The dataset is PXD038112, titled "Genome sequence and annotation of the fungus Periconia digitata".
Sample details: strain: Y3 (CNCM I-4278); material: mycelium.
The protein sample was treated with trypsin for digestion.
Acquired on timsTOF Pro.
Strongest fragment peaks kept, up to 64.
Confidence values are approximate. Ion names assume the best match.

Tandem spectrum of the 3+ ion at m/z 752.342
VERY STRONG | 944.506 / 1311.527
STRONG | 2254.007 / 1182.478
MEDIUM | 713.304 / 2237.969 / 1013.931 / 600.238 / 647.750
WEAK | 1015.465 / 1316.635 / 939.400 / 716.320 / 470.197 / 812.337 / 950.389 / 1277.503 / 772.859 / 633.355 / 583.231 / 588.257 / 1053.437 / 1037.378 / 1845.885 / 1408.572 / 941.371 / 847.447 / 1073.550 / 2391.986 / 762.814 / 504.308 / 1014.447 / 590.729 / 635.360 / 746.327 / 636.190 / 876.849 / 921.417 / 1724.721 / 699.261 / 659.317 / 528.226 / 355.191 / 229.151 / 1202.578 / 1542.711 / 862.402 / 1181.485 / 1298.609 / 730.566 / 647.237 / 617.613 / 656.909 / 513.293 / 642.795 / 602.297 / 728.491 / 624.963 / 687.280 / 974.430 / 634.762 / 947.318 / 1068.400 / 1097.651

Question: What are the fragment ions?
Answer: y2 +PI 229.151 | y4 +FK 504.308 | y5 +E 633.355 | y7 +DV 847.447 | y8 +P 944.506 | y9 +E 1073.550 | y10 +E 1202.578 | y11 +N 1316.635 | y13 +PE 1542.711 | y17^2 1015.465 | b3 +KPE 355.191 | b6 +DEN 713.304 | b8 +PE 939.400 | b8^2 470.197 | b9 +N 1053.437 | b10 +E 1182.478 | b11 +E 1311.527 | b12 +P 1408.572 | b17^2 1013.931 | y11-H2O 1298.609 | b10-NH3^2 583.231 | b11-NH3^2 647.750 | b16-NH3^2 941.371 | prec-H2O^3 746.327 | int PDVEF 588.257

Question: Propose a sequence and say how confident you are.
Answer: KPEDENPENEEPDVEFKPI - 99%

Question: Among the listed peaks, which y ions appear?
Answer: y2, y4, y5, y7, y8, y9, y10, y11, y13 and y17.

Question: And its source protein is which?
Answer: RanBD1 domain-containing protein (PDIGIT_LOCUS5797, A0A9W4XTZ3), residues 97 to 115.

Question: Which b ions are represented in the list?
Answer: b3, b6, b8, b9, b10, b11, b12 and b17.